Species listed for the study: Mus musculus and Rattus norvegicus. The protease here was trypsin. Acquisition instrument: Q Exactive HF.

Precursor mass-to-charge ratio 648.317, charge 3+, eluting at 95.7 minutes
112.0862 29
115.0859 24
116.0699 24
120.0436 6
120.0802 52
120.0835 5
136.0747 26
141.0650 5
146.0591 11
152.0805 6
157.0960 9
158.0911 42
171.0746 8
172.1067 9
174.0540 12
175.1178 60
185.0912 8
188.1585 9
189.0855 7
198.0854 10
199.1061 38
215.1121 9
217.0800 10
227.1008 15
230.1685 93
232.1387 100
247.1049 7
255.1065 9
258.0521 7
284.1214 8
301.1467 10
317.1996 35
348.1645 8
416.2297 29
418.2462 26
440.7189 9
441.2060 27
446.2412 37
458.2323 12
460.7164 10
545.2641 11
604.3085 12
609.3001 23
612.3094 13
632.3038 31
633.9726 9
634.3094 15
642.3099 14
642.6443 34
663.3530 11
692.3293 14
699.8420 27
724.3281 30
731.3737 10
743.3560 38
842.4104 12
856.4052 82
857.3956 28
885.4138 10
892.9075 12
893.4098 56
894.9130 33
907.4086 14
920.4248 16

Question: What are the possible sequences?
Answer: (tmt)-SEYDRGVNTFSPEGR
Assignment confidence: 99%

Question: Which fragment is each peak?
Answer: {"232.1387": "y2", "230.1685": "tag ion", "856.4052": "b13^2", "175.1178": "y1", "120.0802": "imm. F", "158.0911": "y1-NH3", "199.1061": "int. PE-CO", "743.3560": "b11^2", "446.2412": "b2", "317.1996": "b1", "642.6443": "p-NH3^3", "724.3281": "b4", "112.0862": "imm. R-NH3", "441.2060": "y4-NH3", "699.8420": "b10^2", "418.2462": "a2", "136.0747": "imm. Y", "609.3001": "b3", "920.4248": "b6-NH3", "227.1008": "int. PE", "692.3293": "y6", "642.3099": "p-H2O^3", "458.2323": "y4", "545.2641": "y5", "460.7164": "b6-NH3^2", "440.7189": "b5^2", "157.0960": "int. GV", "215.1121": "y2-NH3", "284.1214": "int. PEG", "185.0912": "int. SP"}

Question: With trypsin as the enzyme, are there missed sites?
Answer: Yes; the enzyme missed 1, after R5.

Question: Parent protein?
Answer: Proteasome subunit alpha type-5 (Psma5, Q9Z2U1, Mus musculus), residues 6 to 20 (other genes whose proteins hold it: 1).

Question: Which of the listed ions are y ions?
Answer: y1, y2, y4, y5 and y6.